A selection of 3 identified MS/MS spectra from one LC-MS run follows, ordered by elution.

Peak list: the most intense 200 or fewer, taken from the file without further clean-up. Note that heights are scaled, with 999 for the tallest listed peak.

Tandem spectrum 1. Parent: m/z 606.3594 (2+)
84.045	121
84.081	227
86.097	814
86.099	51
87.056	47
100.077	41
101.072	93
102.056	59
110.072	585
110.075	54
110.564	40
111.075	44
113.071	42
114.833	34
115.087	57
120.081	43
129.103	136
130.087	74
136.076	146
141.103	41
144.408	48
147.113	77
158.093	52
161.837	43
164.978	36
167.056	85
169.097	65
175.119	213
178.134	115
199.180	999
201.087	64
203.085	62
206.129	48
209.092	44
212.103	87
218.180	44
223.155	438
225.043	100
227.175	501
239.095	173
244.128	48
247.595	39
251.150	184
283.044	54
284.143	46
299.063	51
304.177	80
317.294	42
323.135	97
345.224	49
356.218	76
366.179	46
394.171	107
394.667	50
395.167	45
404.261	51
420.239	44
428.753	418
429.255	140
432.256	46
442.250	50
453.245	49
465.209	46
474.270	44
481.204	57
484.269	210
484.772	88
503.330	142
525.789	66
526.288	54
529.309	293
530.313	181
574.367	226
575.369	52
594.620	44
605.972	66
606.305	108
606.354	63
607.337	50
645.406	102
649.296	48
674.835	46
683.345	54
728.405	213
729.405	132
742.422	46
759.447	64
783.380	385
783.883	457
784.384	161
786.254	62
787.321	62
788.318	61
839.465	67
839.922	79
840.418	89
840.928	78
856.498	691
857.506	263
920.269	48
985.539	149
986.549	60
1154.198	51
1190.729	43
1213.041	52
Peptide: LIEPNAAVTRK (prob. 99%)
Modifications: none; Formula: C53H94N16O16; Precursor error: +0.7 ppm
Fragment ions: 84.045 [E-H2O immonium] | 84.081 [K-NH3 immonium] | 86.097 [L/I immonium] | 87.056 [N immonium] | 102.056 [E immonium] | 129.103 [y1-H2O] | 130.087 [y1-NH3] | 147.113 [y1] | 199.180 [a2] | 212.103 [int. PN] | 227.175 [b2] | 356.218 [b3] | 404.261 [y3] | 420.239 [y8-NH3++] | 428.753 [y8++] | 429.255 [y8++ isotope] | 453.245 [int. PNAAV] | 484.269 [y9-H2O++] | 484.772 [y9-H2O++ isotope] | 503.330 [y4] | 574.367 [y5] | 575.369 [y5 isotope] | 645.406 [y6] | 742.422 [y7-NH3] | 759.447 [y7] | 856.498 [y8] | 857.506 [y8 isotope] | 985.539 [y9] | 986.549 [y9 isotope]

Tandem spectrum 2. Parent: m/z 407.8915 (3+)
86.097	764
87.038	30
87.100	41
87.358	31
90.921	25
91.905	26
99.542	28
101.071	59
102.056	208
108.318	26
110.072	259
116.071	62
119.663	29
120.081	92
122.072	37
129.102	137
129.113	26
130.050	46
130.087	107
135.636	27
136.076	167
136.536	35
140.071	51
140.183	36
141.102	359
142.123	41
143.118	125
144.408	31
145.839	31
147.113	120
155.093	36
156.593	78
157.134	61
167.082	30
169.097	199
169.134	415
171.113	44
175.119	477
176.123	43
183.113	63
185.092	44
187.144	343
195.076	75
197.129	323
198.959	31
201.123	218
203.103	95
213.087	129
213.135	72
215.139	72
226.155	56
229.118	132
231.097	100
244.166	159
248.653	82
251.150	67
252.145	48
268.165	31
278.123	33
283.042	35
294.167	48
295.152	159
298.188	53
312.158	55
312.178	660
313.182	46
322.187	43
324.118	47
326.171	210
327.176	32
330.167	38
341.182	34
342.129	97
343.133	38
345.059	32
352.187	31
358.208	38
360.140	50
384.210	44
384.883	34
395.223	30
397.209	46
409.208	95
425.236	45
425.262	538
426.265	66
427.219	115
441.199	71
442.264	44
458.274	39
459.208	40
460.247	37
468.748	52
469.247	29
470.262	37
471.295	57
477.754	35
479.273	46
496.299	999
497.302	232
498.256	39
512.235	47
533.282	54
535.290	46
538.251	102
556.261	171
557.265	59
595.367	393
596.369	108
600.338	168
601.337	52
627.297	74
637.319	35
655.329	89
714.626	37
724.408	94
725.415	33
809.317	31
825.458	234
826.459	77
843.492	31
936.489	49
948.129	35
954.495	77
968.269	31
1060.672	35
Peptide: APVETEVAIHR (prob. 99%)
Modifications: none; Formula: C53H88N16O17; Precursor error: +1.1 ppm
Fragment ions: 86.097 [L/I immonium] | 87.100 [L/I immonium isotope] | 102.056 [E immonium] | 110.072 [H immonium] | 129.113 [R immonium] | 141.102 [a2] | 143.118 [int. VA-CO] | 156.593 [y2++] | 169.097 [b2] | 169.134 [int. PV-CO] | 171.113 [int. VA] | 175.119 [y1] | 176.123 [y1 isotope] | 197.129 [int. PV] | 201.123 [int. VE-CO] | 203.103 [int. ET-CO] | 213.087 [int. ET-H2O] | 213.135 [y3++] | 229.118 [int. VE] | 231.097 [int. ET] | 248.653 [y4++] | 251.150 [int. IH] | 268.165 [b3] | 294.167 [y2-H2O] | 295.152 [y2-NH3] | 298.188 [y5++] | 312.158 [int. VET-H2O] | 312.178 [y2] | 313.182 [y2 isotope] | 322.187 [int. AIH] | 326.171 [int. PVE] | 327.176 [int. PVE isotope] | 330.167 [int. VET] | 342.129 [int. ETE-H2O] | 343.133 [int. ETE-H2O isotope] | 360.140 [int. ETE] | 384.210 [y10+++] | 397.209 [b4] | 425.262 [y3] | 426.265 [y3 isotope] | 427.219 [int. PVET] | 459.208 [int. VETE] | 468.748 [y8-H2O++] | 469.247 [y8-H2O++ isotope] | 470.262 [a5] | 477.754 [y8++] | 479.273 [y4-NH3] | 496.299 [y4] | 497.302 [y4 isotope] | 498.256 [b5] | 556.261 [int. PVETE] | 557.265 [int. PVETE isotope] | 595.367 [y5] | 596.369 [y5 isotope] | 627.297 [b6] | 655.329 [int. PVETEV] | 724.408 [y6] | 725.415 [y6 isotope] | 825.458 [y7] | 826.459 [y7 isotope] | 936.489 [y8-H2O] | 954.495 [y8]

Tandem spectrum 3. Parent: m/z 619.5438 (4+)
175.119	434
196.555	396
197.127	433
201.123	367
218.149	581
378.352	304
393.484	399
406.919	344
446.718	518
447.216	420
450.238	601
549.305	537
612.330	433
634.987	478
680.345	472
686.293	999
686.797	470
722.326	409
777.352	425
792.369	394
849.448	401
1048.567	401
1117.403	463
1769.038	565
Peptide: TGTHFWGFQGHDVIPDMVTMAK (prob. 90%)
Modifications: none; Formula: C112H163N29O31S2; Precursor error: -2.0 ppm
Fragment ions: 201.123 [y2-NH3] | 218.149 [y2] | 446.718 [y8++] | 447.216 [y8++ isotope] | 450.238 [y4] | 549.305 [y5] | 680.345 [y6] | 686.293 [b12++] | 686.797 [b12++ isotope] | 777.352 [y7-H2O] | 792.369 [b14++]

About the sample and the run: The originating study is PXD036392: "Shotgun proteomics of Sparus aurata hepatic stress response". This sample is of Sparus aurata origin. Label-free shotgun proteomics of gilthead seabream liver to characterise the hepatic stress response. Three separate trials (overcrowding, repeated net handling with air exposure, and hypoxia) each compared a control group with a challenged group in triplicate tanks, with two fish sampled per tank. Experimental condition: material: liver; trial: overcrowding; time: 54 days. Digested with trypsin. Note that the instrument was Q Exactive.